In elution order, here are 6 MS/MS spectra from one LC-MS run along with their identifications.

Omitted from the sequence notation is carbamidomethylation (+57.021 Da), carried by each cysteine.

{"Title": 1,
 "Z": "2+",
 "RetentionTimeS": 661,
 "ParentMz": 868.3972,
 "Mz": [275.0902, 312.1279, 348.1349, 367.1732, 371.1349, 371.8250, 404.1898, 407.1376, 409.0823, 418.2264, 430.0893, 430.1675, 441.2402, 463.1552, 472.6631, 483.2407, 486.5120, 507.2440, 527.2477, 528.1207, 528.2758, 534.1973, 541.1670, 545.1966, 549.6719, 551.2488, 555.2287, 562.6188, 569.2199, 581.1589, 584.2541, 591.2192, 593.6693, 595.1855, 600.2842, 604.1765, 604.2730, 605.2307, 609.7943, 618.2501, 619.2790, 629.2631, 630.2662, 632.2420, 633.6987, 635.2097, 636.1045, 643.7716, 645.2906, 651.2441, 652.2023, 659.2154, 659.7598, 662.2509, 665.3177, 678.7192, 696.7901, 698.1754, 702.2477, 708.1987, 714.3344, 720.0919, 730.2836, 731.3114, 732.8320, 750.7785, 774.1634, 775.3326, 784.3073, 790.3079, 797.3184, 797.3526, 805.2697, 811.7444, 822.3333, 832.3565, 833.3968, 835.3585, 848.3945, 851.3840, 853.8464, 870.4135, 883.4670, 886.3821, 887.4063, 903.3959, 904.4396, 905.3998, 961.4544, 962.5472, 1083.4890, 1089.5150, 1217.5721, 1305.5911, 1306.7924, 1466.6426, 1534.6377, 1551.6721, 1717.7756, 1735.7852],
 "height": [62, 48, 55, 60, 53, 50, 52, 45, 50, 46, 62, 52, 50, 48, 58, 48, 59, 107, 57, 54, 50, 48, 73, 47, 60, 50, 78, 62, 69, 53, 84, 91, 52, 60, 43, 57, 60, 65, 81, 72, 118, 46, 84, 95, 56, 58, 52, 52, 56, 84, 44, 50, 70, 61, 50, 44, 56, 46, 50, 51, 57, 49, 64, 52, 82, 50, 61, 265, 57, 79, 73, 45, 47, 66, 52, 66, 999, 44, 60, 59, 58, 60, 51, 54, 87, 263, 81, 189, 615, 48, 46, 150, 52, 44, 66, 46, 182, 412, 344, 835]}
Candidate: AISCSQQGAPTQSDASK (confidence 99%)
Precursor error: -2.6 ppm
Precursor neutral mass: 1734.780 Da
Peak annotations:
507.2440: y5
833.3968: y8 +PTQ
904.4396: y9 +A
961.4544: y10 +G
1089.5150: y11 +Q
1217.5721: y12 +Q
732.8320: y14 2+ +CS
1551.6721: y15 +S
775.3326: b7
832.3565: b8 +G
903.3959: b9 +A
887.4063: y9-NH3
600.2842: y12-H2O 2+
1534.6377: y15-NH3
629.2631: b6-H2O
630.2662: b6-NH3
886.3821: b9-NH3
1083.4890: b11-H2O
1735.7852: parent

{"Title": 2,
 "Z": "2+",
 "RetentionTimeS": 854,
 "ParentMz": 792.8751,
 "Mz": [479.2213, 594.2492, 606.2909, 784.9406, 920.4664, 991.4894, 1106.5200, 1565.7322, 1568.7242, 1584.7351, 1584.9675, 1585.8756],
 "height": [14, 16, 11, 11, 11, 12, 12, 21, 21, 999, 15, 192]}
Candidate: RQYSANTVADCATK (confidence 90%)
Precursor error: -0.4 ppm
Precursor neutral mass: 1583.736 Da
Peak annotations:
479.2213: y4
594.2492: y5 +D
606.2909: b5
920.4664: b8 +NTV
991.4894: b9 +A
1106.5200: b10 +D
1584.7351: parent

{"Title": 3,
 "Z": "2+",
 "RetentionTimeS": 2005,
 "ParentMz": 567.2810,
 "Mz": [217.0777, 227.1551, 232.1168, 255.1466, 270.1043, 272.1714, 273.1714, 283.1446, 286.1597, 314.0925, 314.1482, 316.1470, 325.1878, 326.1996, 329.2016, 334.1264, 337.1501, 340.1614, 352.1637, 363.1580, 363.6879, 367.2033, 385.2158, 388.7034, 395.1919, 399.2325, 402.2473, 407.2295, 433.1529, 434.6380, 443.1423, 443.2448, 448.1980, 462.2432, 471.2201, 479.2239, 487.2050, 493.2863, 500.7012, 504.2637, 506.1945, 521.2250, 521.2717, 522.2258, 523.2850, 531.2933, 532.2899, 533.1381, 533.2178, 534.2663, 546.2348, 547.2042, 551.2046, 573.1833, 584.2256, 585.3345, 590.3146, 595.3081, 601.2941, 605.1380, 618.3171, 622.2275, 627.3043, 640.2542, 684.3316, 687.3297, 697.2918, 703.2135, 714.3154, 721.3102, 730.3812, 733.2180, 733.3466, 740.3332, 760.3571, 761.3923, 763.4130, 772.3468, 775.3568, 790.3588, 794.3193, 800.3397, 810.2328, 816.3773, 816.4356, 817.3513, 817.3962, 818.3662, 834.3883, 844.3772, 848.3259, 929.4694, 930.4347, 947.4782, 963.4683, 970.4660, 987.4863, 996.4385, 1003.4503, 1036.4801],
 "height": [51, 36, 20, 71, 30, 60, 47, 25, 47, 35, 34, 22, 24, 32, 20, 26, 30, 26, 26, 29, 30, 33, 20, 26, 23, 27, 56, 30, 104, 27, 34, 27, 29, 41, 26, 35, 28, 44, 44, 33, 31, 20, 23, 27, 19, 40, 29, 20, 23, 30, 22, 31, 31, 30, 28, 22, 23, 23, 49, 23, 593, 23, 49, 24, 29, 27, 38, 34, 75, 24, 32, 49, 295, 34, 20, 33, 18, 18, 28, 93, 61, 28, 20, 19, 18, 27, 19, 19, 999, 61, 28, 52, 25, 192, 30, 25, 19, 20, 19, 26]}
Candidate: WITDSEVQR (confidence 99%)
Precursor error: -3.4 ppm
Precursor neutral mass: 1132.547 Da
Peak annotations:
402.2473: y3 +VQR
531.2933: y4 +E
618.3171: y5 +S
733.3466: y6 +D
834.3883: y7 +T
947.4782: y8 +I
385.2158: y3-NH3
601.2941: y5-NH3
816.3773: y7-H2O
929.4694: y8-H2O
930.4347: y8-NH3
714.3154: b6-H2O
272.1714: a2
433.1529: internal TDSE

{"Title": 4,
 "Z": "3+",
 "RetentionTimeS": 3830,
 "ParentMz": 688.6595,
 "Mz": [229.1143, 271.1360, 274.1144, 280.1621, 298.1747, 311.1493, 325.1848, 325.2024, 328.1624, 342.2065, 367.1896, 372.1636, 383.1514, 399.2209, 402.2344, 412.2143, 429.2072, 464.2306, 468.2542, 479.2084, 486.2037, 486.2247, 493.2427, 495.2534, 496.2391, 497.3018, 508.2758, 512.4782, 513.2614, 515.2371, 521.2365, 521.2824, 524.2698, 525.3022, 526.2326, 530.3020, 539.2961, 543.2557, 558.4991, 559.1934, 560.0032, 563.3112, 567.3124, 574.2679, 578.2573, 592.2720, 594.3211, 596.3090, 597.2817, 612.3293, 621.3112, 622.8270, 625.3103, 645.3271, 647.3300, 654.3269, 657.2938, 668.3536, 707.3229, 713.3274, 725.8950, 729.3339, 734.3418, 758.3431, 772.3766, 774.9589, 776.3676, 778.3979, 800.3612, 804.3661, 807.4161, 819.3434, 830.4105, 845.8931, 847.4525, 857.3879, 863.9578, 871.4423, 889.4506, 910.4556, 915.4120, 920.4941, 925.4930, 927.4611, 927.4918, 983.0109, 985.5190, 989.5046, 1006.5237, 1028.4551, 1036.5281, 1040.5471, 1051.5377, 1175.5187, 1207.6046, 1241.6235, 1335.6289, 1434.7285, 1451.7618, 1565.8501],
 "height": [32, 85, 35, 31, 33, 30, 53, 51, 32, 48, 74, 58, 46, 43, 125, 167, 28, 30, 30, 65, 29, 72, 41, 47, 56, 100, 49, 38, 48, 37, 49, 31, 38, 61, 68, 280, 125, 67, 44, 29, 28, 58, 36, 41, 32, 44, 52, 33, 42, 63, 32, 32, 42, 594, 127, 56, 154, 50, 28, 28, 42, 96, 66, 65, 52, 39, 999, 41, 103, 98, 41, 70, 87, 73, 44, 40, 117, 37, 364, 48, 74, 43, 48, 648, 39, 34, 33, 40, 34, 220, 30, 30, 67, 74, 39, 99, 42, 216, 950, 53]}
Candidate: AHYPPYAGGGGFLMDGNLAR (confidence 99%)
Precursor error: -5.6 ppm
Precursor neutral mass: 2062.957 Da
Peak annotations:
530.3020: y5
645.3271: y6 +D
776.3676: y7 +M
889.4506: y8 +L
1036.5281: y9 +F
1335.6289: y14
372.1636: b3 +AHY
729.3339: b6 +PPY
800.3612: b7 +A
857.3879: b8 +G
486.2247: b10 2+ +GG
1028.4551: b11 +G
1175.5187: b12 +F
342.2065: y3-NH3
871.4423: y8-H2O
772.3766: a7
521.2365: internal YPPY
543.2557: internal PPYAGG
Probable second peptide in the scan: VNGVEIPISNLPYQHPTGK, charge 3, m/z 688.36; its peaks: b3 271.1360, y4 402.2344, b6 612.3293, y7 830.4105, y8 927.4611, y9 1040.5471, y11 1241.6235, y13 1451.7618

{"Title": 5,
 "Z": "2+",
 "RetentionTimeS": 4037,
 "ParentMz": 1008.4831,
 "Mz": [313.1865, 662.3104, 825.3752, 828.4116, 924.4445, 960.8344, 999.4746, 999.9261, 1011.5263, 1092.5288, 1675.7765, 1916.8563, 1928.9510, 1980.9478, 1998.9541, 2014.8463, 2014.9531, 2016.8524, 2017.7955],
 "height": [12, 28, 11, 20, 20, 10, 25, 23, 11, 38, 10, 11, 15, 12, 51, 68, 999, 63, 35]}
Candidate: SPGVTGYYVTYEEAGGLPR (confidence 90%)
Precursor error: -5.9 ppm
Precursor neutral mass: 2014.952 Da
Peak annotations:
828.4116: y8
1092.5288: y10 +TY
1675.7765: y15
1928.9510: y18 +PGV
662.3104: b7
825.3752: b8 +Y
924.4445: b9 +V
999.4746: parent-H2O 2+

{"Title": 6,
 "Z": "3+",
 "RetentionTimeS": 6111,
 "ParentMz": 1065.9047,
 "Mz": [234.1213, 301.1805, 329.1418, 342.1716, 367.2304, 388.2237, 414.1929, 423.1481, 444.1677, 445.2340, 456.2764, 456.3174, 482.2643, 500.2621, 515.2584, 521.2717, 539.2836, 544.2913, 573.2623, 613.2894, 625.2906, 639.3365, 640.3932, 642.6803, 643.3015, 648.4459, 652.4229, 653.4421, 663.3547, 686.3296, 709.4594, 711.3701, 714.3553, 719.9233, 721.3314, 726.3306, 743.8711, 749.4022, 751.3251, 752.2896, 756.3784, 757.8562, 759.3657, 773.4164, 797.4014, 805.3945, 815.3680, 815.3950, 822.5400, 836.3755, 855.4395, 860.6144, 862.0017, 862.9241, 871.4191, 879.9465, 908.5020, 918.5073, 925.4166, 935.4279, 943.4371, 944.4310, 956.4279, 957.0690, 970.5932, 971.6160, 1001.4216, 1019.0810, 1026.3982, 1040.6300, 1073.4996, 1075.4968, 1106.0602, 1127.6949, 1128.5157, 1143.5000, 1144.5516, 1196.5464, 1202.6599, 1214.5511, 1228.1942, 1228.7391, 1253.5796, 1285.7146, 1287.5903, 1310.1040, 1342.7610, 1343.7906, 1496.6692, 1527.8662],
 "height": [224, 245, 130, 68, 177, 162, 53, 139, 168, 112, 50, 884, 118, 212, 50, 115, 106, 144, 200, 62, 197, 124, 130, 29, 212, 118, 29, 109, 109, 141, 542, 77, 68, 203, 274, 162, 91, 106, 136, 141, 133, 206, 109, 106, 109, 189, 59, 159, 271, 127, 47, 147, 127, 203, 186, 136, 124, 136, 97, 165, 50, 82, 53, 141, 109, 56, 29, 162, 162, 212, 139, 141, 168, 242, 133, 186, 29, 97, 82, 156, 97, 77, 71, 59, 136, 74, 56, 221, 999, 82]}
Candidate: ATLDVDEAGAEAAAATGIIINTSAFLGPVPVLK (confidence 90%)
Precursor error: -4.8 ppm
Precursor neutral mass: 3194.692 Da
Peak annotations:
456.3174: y4
709.4594: y7 +GPV
822.5400: y8 +L
1040.6300: y10 +AF
1127.6949: y11 +S
1228.7391: y12 +T
1342.7610: y13 +N
500.2621: b5
815.3680: b8 +DEA
943.4371: b10 +GA
1143.5000: b12 +EA
1214.5511: b13 +A
719.9233: y14-NH3 2+
482.2643: b5-H2O
726.3306: b7-H2O
925.4166: b10-H2O
1196.5464: b13-H2O
1496.6692: b17-H2O
329.1418: internal EAGA
367.2304: internal LGPV

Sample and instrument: The peptides come from proteins digested with trypsin. Instrument for these spectra: timsTOF Pro.